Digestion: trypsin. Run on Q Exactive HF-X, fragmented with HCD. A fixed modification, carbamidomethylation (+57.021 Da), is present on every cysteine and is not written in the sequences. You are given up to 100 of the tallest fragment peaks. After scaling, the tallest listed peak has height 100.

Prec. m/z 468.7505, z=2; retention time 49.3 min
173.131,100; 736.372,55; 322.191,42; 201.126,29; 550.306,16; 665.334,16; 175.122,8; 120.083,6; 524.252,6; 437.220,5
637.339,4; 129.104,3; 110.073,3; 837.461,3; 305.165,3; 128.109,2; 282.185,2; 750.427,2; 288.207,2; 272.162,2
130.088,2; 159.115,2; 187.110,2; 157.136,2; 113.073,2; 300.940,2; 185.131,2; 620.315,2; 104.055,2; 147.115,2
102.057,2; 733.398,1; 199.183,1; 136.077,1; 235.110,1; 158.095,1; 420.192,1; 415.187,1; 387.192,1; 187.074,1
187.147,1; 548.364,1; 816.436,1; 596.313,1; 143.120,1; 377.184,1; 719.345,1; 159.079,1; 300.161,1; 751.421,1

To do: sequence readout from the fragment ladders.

Neutral precursor mass: 935.486 Da, from m/z 468.7505 at charge 2+.

y ions: C-terminus first, starting mass water plus a proton (19.018):
y1 175.122: +156.104 = R
y2 322.191: +147.069 = F
y3 437.220: +115.029 = D
y4 550.306: +113.086 = L/I
y5 665.334: +115.028 = D
y6 736.372: +71.038 = A
From the last y ion to the intact peptide (MH+): 200.12 = possibly L/I + S, or T + V

With a proton (1.007) as the starting point, the b ladder from the N-terminus reads:
b2 201.126: +200.119 = possibly L/I + S, or T + V
b3 272.162: +71.036 = A
b4 387.192: +115.030 = D

Reading, N- to C-terminus: [200.119]ADLDFR (unresolved stretches are given as masses). L is written for L/I.

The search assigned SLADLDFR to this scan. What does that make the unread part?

The gap of 200.119 is SL, calculated 200.116.
Its calculated mass is 935.471 Da, and the precursor gives 935.486.

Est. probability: 0.99
Fragment matches:
120.083  F immonium
157.136  int. LA-CO
158.095  y1-NH3
159.079  int. AD-CO
173.131  a2
175.122  y1
185.131  int. LA
187.074  int. AD
201.126  b2
272.162  b3
300.161  int. LAD
305.165  y2-NH3
322.191  y2
387.192  b4
415.187  int. ADLD
420.192  y3-NH3
437.220  y3
550.306  y4
665.334  y5
719.345  y6-NH3
736.372  y6